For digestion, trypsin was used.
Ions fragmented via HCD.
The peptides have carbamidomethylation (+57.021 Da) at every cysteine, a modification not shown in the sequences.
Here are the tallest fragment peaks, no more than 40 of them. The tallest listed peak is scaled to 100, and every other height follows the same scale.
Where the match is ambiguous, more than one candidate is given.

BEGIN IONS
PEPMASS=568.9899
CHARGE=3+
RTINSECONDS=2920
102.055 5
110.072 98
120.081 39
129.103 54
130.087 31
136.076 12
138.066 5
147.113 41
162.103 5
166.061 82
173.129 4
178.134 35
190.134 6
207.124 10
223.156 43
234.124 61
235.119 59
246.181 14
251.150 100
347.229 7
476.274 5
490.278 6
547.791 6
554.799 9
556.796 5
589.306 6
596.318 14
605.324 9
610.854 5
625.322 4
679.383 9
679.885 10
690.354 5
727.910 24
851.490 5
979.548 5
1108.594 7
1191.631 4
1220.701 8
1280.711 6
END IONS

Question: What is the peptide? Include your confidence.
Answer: LHPHFSRILQETVK - 99%

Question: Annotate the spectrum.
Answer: 102.06 immonium E; 110.07 immonium H; 120.08 immonium F; 129.10 y1-H2O; 130.09 y1-NH3; 147.11 y1; 207.12 int(HP-CO); 223.16 a2; 235.12 int(HP); 246.18 y2; 251.15 b2; 347.23 y3; 476.27 y4; 610.85 y10++; 625.32 int(PHFSR); 679.38 y11++; 679.89 y11++ 13C; 727.91 y12++; 1220.70 y10